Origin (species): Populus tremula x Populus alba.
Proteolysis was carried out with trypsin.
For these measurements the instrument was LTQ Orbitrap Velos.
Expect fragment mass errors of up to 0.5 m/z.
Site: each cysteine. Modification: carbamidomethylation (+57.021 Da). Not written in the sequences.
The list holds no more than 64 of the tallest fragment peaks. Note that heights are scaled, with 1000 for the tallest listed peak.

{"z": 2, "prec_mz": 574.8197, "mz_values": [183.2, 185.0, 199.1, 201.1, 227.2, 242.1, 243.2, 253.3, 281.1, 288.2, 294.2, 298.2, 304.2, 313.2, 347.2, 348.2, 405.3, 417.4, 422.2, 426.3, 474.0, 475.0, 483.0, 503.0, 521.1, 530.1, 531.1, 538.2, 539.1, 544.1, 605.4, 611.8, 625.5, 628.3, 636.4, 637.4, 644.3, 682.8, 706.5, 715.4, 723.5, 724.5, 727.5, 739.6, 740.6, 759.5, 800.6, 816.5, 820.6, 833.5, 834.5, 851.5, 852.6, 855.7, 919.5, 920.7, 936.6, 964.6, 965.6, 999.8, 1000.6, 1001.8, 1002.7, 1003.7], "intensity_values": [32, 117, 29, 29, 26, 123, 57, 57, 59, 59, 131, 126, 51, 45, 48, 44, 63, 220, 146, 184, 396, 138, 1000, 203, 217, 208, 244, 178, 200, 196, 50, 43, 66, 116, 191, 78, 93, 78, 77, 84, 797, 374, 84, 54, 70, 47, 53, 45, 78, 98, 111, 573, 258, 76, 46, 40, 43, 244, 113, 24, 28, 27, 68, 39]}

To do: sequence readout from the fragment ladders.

The neutral mass calculated from the precursor m/z 574.8197 and charge 2+ is 1147.625 Da.

y series, reading in from the C-terminus, initial value water plus a proton (19.018):
y2 294.2: +275.2 = a gap that could be C(+57.02) + D, or F + K/Q, or K/Q + M(+15.99)
y3 422.2: +128.0 = K/Q
y4 521.1: +98.9 = V
y5 636.4: +115.3 = D
y6 723.5: +87.1 = S
y7 851.5: +128.0 = K/Q
y8 964.6: +113.1 = L/I
Gap from the last y ion to MH+: 184.0 = a gap that could be A + L/I, or P + S

Reading from the N-terminal end, the b series starts at a proton (1.007):
b2 185.0: +184.0 = a gap that could be A + L/I, or P + S
b3 298.2: +113.2 = L/I
b4 426.3: +128.1 = K/Q
b6 628.3: +202.0 = a gap that could be A + M, or D + S, or T + T
b7 727.5: +99.2 = V
b8 855.7: +128.2 = K/Q
b9 1002.7: +147.0 = F
Last b -> MH+ - H2O (whole peptide): 127.9 = K/Q

Combined: [gap 184.0]L(K/Q)SDV(K/Q)F(K/Q). These steps give only the mass of each gap. Each L may be isoleucine.

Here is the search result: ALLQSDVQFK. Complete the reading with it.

184.0 Da is AL, whose residues add up to 184.121.
Its calculated mass is 1147.624 Da, and the precursor gives 1147.625.

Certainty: confident
Assignments: y2 +FK (294.2) | y3 +Q (422.2) | y4 +V (521.1) | y5 +D (636.4) | y6 +S (723.5) | y7 +Q (851.5) | y8 +L (964.6) | y8^2+ (483.0) | b2 +AL (185.0) | b3 +L (298.2) | b4 +Q (426.3) | b6 +SD (628.3) | b7 +V (727.5) | b8 +Q (855.7) | b9 +F (1002.7) | y3-NH3 (405.3) | y6-NH3 (706.5) | y7-NH3 (834.5) | y7-H2O^2+ (417.4) | y8-H2O^2+ (474.0) | y5 isotope (637.4) | y6 isotope (724.5) | y7 isotope (852.6) | y8 isotope (965.6) | b9 isotope (1003.7)